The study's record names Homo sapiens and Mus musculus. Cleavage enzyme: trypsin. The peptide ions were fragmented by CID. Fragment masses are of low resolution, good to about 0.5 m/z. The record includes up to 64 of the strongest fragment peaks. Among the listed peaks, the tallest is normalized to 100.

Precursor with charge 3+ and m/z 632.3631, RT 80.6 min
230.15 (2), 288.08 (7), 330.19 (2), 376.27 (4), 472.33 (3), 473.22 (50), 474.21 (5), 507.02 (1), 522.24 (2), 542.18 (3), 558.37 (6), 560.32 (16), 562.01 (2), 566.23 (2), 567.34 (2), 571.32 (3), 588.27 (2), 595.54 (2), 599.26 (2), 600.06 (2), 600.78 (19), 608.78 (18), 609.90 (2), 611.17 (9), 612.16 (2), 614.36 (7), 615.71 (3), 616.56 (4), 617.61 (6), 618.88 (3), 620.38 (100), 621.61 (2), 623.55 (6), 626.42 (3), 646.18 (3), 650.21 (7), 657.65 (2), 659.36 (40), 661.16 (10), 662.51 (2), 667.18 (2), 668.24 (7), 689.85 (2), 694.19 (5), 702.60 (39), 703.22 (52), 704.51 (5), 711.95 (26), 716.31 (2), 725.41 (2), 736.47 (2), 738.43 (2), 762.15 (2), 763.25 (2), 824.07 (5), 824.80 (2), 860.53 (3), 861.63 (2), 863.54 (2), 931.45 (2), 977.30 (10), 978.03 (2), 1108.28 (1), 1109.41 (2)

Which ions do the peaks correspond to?
376.27: y1, 473.22: y2, 560.32: y3, 661.16: y4, 863.54: y6, 472.33: b2, 931.45: b7, 711.95: b12²⁺, 608.78: b10-H2O²⁺, 659.36: b11-H2O²⁺, 703.22: b12-H2O²⁺ or y12-H2O²⁺, 626.42: parent-H2O³⁺, 474.21: y2 isotope

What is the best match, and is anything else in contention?
- [TMT6plex]-IESTTGITTTTSPK[TMT6plex] (confident, 99%)